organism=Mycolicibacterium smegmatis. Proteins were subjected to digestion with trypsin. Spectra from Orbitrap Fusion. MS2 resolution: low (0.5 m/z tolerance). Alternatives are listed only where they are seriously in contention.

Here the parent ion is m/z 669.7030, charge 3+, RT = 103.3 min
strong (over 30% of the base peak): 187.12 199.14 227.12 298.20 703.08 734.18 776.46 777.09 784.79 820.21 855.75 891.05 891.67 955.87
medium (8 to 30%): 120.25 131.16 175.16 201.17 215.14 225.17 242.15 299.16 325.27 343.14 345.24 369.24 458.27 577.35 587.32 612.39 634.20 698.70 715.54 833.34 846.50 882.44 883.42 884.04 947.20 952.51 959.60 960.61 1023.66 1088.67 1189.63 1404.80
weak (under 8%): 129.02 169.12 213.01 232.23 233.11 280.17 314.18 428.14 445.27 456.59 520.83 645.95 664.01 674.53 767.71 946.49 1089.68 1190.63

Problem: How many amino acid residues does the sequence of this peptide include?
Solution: It has 18 residues.

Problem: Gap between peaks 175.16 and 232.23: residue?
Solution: The residue mass of glycine (G) is 57.02, which matches the gap of 57.07.

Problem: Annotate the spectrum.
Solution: 175.16 [y1], 232.23 [y2], 345.24 [y3], 458.27 [y4], 587.32 [y5], 715.54 [y6], 846.50 [y7], 959.60 [y8], 1088.67 [y9], 1189.63 [y10], 645.95 [y11^2], 674.53 [y12^2], 1404.80 [y13], 703.08 [y13^2], 776.46 [y14^2], 833.34 [y15^2], 242.15 [b2], 343.14 [b3], 215.14 [y2-NH3], 225.17 [b2-NH3], 325.27 [b3-H2O], 664.01 [p-H2O^3], 120.25 [imm(F)], 960.61 [y8 13C], 1089.68 [y9 13C], 1190.63 [y10 13C]

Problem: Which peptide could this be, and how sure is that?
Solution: IQTIFGGTTEIMKEIIGR 99%

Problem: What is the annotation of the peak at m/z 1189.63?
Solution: The ion y10 accounts for m/z 1189.63: the last 10 residues (TEIMKEIIGR), charge 1+.

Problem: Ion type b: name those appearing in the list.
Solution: b2 and b3.

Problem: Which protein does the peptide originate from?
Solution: Acyl-[acyl-carrier-protein] dehydrogenase MbtN (MSMEI_5062, I7GDP0), residues 359 to 376.